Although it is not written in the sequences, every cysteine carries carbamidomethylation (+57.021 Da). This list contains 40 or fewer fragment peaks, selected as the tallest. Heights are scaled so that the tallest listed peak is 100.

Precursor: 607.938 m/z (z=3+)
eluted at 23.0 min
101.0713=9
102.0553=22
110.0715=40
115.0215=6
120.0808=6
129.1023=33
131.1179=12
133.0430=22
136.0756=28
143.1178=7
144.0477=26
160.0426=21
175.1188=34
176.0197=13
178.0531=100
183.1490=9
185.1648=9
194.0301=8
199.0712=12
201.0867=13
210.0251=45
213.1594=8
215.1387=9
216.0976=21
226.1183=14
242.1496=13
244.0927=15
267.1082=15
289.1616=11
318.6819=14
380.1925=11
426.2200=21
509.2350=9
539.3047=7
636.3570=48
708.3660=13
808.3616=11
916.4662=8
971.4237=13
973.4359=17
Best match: IEHEICDCEPIHNR 99%
Elemental formula: C74H116N24O26S2; Backbone bonds with an ion: 7 of 13; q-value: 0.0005; Protein's organism: Macrostomum lignano; Precursor neutral mass: 1820.792 Da; Residues whose order the peaks leave open: I1-H3, I5-E9
Interpreted peaks: imm E (102.0553); imm H (110.0715); imm C(cam) (133.0430); y1 (175.1188); a2 (215.1387); y2 (289.1616); y5^2 (318.6819); b3 (380.1925); y3 (426.2200); b4 (509.2350); y4 (539.3047); y5 (636.3570)

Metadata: Material from Macrostomum lignano was analysed. Experimental condition: strain: DV1; material: adhesive footprints. The peptides result from digestion with trypsin. Precursors were fragmented using HCD; instrument: Q Exactive.